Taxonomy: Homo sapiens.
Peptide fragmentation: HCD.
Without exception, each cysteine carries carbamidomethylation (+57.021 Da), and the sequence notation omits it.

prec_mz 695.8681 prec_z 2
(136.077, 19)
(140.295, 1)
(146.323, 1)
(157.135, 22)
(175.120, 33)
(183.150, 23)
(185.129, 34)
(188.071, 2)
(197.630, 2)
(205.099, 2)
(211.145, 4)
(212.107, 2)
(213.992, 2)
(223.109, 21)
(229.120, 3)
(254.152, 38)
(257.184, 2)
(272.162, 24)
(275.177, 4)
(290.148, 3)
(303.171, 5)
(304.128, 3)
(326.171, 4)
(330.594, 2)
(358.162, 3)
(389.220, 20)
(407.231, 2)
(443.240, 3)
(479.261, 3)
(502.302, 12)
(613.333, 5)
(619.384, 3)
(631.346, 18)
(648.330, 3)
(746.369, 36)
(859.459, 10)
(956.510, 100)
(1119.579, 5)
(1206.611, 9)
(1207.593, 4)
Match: LASYPIDELVDR
Confidence: 99%
Competing matches: none found
Molecular formula: C62H99N15O21
Intensity explained: 86%
Source protein: Threonylcarbamoyladenosine tRNA methylthiotransferase (CDKAL1, Q5VV42)
Labelled peaks: 175.120 y1, 290.148 y2, 389.220 y3, 502.302 y4, 631.346 y5, 746.369 y6, 859.459 y7, 956.510 y8, 1119.579 y9, 1206.611 y10, 185.129 b2, 272.162 b3, 613.333 y5-H2O, 254.152 b3-H2O, 157.135 a2, 183.150 int(PI-CO), 211.145 int(PI), 229.120 int(ID), 326.171 int(PID), 358.162 int(IDE), 136.077 immonium Y